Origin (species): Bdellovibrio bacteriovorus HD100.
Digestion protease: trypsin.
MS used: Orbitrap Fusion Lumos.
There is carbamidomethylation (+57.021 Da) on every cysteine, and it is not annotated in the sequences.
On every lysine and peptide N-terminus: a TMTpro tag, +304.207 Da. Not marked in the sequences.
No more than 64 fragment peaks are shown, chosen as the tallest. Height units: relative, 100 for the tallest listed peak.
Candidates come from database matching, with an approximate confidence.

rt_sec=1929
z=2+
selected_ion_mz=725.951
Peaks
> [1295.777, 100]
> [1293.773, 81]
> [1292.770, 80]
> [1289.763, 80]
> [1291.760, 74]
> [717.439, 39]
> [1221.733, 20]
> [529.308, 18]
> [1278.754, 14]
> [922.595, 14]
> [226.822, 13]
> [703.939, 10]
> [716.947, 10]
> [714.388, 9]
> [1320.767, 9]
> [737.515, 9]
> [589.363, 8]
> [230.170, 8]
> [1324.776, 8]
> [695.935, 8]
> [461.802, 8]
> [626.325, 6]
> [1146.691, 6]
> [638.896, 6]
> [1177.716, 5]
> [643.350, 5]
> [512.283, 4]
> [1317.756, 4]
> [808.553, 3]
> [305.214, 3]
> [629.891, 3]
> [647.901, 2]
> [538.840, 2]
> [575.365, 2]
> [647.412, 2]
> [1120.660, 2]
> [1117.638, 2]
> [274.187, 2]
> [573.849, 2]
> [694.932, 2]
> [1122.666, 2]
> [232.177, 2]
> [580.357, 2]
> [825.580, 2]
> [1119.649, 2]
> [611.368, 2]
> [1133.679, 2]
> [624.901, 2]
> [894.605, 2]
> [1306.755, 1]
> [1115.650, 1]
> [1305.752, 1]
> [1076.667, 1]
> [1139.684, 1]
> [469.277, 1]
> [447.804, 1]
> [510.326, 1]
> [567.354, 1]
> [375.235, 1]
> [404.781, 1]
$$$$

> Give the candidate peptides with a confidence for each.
{"KANPGTVR": "confident, 99%"}

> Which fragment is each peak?
y2 = 274.187, y3 = 375.235, y5 = 529.308, y6 = 643.350, y7 = 714.388, b1 = 737.515, b2 = 808.553, b3 = 922.595, b4^2+ = 510.326, b5 = 1076.667, b5^2+ = 538.840, b6 = 1177.716, b6^2+ = 589.363, b7^2+ = 638.896, y5-NH3 = 512.283, y6-NH3 = 626.325, b6-H2O^2+ = 580.357, b7-H2O^2+ = 629.891, a3 = 894.605, precursor-H2O^2+ = 716.947, precursor-NH3^2+ = 717.439, tag ion = 305.214

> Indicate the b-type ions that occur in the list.
b1, b2, b3, b4, b5, b6 and b7.